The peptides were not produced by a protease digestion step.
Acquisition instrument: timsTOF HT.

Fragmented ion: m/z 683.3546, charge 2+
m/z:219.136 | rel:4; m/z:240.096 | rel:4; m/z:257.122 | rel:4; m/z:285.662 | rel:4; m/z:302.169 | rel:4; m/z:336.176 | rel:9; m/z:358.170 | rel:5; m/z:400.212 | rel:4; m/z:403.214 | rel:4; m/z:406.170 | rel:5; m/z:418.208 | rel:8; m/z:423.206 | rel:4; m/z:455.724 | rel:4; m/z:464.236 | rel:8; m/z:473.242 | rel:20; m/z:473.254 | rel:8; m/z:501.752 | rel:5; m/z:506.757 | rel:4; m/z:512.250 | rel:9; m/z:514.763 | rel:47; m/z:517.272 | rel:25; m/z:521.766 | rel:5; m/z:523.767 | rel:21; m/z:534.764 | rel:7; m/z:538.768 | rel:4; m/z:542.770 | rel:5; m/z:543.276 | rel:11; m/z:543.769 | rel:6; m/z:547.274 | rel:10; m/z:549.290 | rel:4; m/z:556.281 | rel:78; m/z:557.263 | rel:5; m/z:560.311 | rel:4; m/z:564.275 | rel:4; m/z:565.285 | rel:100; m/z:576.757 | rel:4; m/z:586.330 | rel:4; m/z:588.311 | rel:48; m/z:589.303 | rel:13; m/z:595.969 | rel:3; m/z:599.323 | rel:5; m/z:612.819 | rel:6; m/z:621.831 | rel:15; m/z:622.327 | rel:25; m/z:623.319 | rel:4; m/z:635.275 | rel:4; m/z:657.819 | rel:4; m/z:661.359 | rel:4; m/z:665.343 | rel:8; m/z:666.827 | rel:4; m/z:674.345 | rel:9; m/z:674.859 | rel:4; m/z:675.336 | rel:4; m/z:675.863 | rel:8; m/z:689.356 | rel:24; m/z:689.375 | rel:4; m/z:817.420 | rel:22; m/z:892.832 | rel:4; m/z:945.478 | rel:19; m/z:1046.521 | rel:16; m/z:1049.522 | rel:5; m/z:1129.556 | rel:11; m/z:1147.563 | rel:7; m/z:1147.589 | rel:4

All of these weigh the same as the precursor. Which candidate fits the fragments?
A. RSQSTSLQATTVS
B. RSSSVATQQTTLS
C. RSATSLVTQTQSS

B, RSSSVATQQTTLS. In terms of matched b and y ions, the counts are 0 for A, 12 for B and 0 for C.

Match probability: 0.99
Peak identities: 219.136 -> y(2); 302.169 -> y(3)-H2O; 336.176 -> b(7)-H2O++; 400.212 -> b(8)-H2O++; 403.214 -> y(4)-H2O; 418.208 -> b(4); 464.236 -> b(9)-H2O++; 473.242 -> b(9)++; 514.763 -> b(10)-H2O++; 517.272 -> b(5); 523.767 -> b(10)++; 549.290 -> y(5); 565.285 -> b(11)-H2O++; 588.311 -> b(6); 621.831 -> b(12)-H2O++; 622.327 -> b(12)-NH3++; 674.345 -> prec-H2O++; 689.356 -> b(7); 817.420 -> b(8); 945.478 -> b(9); 1046.521 -> b(10); 1129.556 -> b(11)-H2O; 1147.563 -> b(11)